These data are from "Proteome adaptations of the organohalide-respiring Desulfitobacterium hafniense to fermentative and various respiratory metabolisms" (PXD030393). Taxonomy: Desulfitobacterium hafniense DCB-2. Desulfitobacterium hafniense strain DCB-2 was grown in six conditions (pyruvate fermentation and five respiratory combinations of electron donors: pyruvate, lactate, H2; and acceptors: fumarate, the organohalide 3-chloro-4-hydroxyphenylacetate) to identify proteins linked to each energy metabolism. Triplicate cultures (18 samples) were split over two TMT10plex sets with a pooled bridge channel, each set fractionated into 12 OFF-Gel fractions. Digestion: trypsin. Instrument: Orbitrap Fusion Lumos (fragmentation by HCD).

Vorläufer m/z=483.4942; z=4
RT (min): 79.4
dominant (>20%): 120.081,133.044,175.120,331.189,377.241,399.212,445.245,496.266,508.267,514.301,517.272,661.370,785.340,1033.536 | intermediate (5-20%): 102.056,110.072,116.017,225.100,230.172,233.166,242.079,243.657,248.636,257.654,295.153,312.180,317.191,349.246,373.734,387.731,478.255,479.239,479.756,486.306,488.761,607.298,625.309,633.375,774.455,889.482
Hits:
1) [TMT6plex]-FHFIDSGIC[Carbamidomethyl]EPSHR (99%)
Theoretical neutral mass: 1929.9359 Da; Error: +6.1 ppm; Explained intensity: 93%; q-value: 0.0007; Protein's organism: Desulfitobacterium hafniense; Neutral mass: 1929.948 Da
Annotated peaks: [(175.120, "y1"), (312.180, "y2"), (399.212, "y3"), (496.266, "y4"), (248.636, "y4²⁺"), (625.309, "y5"), (785.340, "y6"), (377.241, "b1"), (514.301, "b2"), (257.654, "b2²⁺"), (661.370, "b3"), (331.189, "b3²⁺"), (774.455, "b4"), (387.731, "b4²⁺"), (889.482, "b5"), (445.245, "b5²⁺"), (488.761, "b6²⁺"), (1033.536, "b7"), (517.272, "b7²⁺"), (295.153, "y2-NH3"), (478.255, "y4-H2O"), (607.298, "y5-H2O"), (479.756, "b6-H2O²⁺"), (508.267, "b7-H2O²⁺"), (349.246, "a1"), (486.306, "a2"), (633.375, "a3"), (479.239, "parent-NH3⁴⁺"), (225.100, "SH internal"), (102.056, "imm E"), (110.072, "imm H"), (120.081, "imm F"), (133.044, "imm C(cam)"), (230.172, "whole tag")]